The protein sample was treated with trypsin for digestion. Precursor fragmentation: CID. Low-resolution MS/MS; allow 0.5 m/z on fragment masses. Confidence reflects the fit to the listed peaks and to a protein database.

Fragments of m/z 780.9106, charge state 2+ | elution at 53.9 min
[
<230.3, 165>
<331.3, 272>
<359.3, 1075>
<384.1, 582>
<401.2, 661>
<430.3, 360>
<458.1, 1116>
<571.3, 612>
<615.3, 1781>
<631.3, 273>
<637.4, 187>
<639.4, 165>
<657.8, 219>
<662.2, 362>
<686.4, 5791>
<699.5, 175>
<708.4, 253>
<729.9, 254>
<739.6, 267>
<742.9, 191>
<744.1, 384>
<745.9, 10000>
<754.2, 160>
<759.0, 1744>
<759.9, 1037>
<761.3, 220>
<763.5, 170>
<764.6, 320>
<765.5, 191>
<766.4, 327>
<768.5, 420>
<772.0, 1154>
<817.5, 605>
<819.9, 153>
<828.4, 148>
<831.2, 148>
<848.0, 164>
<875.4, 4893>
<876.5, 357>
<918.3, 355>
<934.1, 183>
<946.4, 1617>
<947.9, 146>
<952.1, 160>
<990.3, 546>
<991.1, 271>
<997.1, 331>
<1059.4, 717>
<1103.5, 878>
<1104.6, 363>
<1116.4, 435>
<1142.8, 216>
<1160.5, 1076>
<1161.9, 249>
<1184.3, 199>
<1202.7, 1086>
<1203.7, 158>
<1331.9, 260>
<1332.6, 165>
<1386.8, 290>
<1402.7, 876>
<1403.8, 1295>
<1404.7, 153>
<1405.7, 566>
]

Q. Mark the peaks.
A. 401.2 y(3); 615.3 y(5); 875.4 y(7); 990.3 y(8); 1103.5 y(9); 1202.7 y(10); 359.3 b(1); 458.1 b(2); 571.3 b(3); 686.4 b(4); 817.5 b(5); 946.4 b(6); 1059.4 b(7); 1160.5 b(8); 1386.8 b(10); 384.1 y(3)-NH3; 331.3 a(1); 430.3 a(2); 772.0 p-H2O²⁺; 876.5 y(7)+i; 1104.6 y(9)+i; 1203.7 y(10)+i

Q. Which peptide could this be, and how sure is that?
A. (tmt)-EVIDMELTPER
Match confidence: 0.99